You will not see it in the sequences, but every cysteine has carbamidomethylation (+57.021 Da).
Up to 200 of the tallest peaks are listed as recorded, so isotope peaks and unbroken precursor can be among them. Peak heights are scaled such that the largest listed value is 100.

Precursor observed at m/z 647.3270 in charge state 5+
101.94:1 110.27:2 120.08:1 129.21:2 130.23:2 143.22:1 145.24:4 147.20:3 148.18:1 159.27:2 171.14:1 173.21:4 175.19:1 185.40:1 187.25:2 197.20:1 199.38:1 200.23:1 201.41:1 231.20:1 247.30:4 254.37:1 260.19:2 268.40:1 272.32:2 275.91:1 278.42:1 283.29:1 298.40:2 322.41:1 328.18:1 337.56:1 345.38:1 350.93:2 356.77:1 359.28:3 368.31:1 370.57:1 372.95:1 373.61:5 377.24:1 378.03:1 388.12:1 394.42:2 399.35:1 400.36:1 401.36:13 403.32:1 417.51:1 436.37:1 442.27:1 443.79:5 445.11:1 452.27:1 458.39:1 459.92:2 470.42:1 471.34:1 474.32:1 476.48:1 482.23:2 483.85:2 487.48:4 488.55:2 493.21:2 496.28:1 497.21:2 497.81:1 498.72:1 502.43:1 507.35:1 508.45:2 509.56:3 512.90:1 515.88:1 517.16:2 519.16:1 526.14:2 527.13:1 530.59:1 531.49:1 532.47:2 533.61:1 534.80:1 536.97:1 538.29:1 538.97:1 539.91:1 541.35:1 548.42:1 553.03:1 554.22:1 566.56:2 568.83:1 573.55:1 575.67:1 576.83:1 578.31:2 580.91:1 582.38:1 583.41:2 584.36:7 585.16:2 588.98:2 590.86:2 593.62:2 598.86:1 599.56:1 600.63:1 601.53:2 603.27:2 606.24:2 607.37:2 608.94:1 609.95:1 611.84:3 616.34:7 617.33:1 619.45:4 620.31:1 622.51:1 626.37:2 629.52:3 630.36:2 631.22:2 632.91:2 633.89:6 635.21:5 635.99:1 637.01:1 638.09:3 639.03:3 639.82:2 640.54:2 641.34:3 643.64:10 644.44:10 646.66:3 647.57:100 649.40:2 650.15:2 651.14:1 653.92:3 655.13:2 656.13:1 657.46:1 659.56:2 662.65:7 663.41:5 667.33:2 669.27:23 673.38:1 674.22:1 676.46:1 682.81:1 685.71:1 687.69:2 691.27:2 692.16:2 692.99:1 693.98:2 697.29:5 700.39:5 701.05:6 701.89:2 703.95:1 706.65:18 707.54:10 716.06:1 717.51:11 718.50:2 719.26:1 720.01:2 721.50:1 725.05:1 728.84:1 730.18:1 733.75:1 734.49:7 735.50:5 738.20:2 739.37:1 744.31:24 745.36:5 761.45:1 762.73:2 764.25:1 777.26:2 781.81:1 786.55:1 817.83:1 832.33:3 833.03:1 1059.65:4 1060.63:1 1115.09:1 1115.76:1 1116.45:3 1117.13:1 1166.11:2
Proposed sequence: TAVIDHHN[+0.9840]YDVSDLGQHTLIVADTENLLK (65%) / TAVIDHHNYDVSDLGQ[+0.9840]HTLIVADTENLLK (25%)
The fragments leave the site open.
From protein: Dolichyl-diphosphooligosaccharide--protein glycosyltransferase 48 kDa subunit (Ddost, O54734)
Residues: 139-167
Precursor neutral mass: 3231.599 Da
Ion assignments for the leading candidate:
669.27,b18(3+)
717.51,y6
616.34,y5
633.89,b11(2+)
700.39,y6-NH3
373.61,y3
173.21,b2
487.48,y4
1059.65,b19(2+)
145.24,a2
619.45,b6-H2O
1116.45,b20(2+)
359.28,y6(2+)
147.20,y1
272.32,b3
718.50,y6 isotope
129.21,y1-H2O
488.55,y4 isotope
620.31,b6-H2O isotope
1115.76,y10
617.33,y5 isotope

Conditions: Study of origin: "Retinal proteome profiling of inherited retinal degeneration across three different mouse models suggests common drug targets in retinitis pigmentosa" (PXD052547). The analysed material came from Mus musculus. Sample details: material: retina; genotype: RhoP23H/WT heterozygous; health: retinitis pigmentosa model (autosomal dominant). Cleavage enzyme: trypsin. Which instrument and fragmentation? Orbitrap Fusion Lumos and HCD. Fragments were measured at unit resolution, so match them within 0.5 m/z.